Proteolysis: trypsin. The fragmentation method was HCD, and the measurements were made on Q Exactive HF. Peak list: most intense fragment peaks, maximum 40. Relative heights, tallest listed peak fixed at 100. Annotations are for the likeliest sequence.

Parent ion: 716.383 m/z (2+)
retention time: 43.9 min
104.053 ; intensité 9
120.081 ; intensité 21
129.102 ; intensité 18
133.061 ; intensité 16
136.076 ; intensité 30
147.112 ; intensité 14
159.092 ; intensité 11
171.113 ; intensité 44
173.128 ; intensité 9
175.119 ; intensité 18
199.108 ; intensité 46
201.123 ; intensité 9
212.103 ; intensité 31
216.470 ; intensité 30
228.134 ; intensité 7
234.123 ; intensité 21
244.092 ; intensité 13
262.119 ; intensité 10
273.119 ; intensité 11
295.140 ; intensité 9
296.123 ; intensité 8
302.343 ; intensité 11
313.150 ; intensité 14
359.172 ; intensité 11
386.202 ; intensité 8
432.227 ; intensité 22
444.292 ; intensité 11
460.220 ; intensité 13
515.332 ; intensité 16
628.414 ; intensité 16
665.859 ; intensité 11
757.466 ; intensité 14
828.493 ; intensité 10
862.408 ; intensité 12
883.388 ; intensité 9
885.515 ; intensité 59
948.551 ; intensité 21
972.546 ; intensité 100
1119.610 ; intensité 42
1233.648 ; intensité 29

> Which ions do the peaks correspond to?
972.546,y10
885.515,y9
199.108,b2
171.113,a2
1119.610,y11
212.103,int(PN)
1233.648,y12
432.227,a4
120.081,immonium F
234.123,int(NF-CO)
175.119,y1
515.332,y5
628.414,y6
313.150,b3
460.220,b4
359.172,int(PNF)
665.859,y13^2
444.292,y4
828.493,y8
262.119,int(NF)
295.140,b3-H2O
296.123,b3-NH3

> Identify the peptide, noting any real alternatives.
TPNFSGAELAGLVR, high

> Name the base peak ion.
Peak m/z 972.546 -> y10: the last 10 residues (SGAELAGLVR), charge 1+.

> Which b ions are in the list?
b2, b3 and b4.